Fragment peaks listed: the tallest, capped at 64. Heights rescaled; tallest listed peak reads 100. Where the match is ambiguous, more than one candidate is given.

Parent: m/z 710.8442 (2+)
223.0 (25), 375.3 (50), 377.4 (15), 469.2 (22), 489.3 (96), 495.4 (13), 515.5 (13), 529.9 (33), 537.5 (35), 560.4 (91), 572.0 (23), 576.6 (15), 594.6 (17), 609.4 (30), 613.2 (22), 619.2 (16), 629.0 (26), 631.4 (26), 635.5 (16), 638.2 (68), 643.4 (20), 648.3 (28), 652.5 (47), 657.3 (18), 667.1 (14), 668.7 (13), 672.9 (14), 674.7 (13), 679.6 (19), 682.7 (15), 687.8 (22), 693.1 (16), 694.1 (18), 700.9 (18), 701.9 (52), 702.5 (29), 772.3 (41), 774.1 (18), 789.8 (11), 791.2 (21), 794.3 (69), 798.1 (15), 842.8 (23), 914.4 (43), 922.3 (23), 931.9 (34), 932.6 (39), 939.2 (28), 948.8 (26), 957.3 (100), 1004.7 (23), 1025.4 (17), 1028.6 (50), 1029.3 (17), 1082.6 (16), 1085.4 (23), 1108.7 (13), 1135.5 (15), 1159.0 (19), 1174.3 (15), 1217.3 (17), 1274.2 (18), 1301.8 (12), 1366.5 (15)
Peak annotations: y3 375.3, y4 489.3, y5 560.4, y6 631.4, y7 794.3, y8 957.3, y9 1028.6, b9 932.6, y10-NH3 1082.6, b6-H2O 609.4, b7-H2O 772.3, a2 223.0, p-H2O^2 701.9
Best hit: SYAAAYYAANLDK (confidence 0.99)
Modified residues: none
Calculated mass: 1419.6670 Da
Precursor error: +4.8 ppm
Intensity explained: 39%
Backbone bonds with an ion: 7 of 12
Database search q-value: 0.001
Protein: GMC oxidoreductase (M408DRAFT_333991, A0A0C2W1K5)
Residues: 246-258
Measured neutral mass: 1419.674 Da
Order taken from the database: S1-A4, L11-K13

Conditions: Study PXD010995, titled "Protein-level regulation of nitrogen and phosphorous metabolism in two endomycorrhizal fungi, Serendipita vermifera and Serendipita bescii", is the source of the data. Organism: Serendipita vermifera MAFF 305830. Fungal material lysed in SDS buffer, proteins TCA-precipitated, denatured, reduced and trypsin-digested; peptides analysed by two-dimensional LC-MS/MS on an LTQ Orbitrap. The sample: method: 2D LC-MS/MS, LTQ Orbitrap. The protein sample was treated with trypsin for digestion. MS2 resolution: low (0.5 m/z tolerance).